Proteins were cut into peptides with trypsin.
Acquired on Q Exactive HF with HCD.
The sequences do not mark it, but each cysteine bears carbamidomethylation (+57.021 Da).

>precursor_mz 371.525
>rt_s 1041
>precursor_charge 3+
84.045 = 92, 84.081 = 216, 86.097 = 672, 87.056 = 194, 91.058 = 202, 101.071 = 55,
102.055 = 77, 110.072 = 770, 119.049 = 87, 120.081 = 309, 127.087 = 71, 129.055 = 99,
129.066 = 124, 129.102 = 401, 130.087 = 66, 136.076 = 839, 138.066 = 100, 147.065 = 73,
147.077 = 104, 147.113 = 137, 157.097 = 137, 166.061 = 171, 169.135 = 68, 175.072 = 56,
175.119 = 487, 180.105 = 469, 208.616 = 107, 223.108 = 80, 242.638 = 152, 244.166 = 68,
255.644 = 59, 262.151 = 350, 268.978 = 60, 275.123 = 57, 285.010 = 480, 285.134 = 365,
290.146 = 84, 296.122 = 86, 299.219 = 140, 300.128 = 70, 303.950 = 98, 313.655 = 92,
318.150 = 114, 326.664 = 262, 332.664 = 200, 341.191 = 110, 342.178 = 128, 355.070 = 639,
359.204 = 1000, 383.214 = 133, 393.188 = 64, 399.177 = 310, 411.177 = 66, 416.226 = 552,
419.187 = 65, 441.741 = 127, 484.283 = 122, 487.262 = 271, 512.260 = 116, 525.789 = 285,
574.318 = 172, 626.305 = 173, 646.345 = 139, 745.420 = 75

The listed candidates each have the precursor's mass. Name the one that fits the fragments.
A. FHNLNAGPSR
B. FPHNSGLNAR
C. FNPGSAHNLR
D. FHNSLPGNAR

Candidate A, FHNLNAGPSR. Matches among the b and y ions: 12 for A, 1 for B, 1 for C and 3 for D.

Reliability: 99%
Marked peaks: 86.097 (immonium L/I), 87.056 (immonium N), 101.071 (internal AG-CO), 110.072 (immonium H), 120.081 (immonium F), 129.066 (internal AG), 175.119 (y1), 180.105 (y3(2+)), 208.616 (y4(2+)), 262.151 (y2), 285.134 (b2), 313.655 (b5(2+)), 341.191 (y3-H2O), 342.178 (y3-NH3), 359.204 (y3), 399.177 (b3), 416.226 (y4), 487.262 (y5), 512.260 (b4), 626.305 (b5)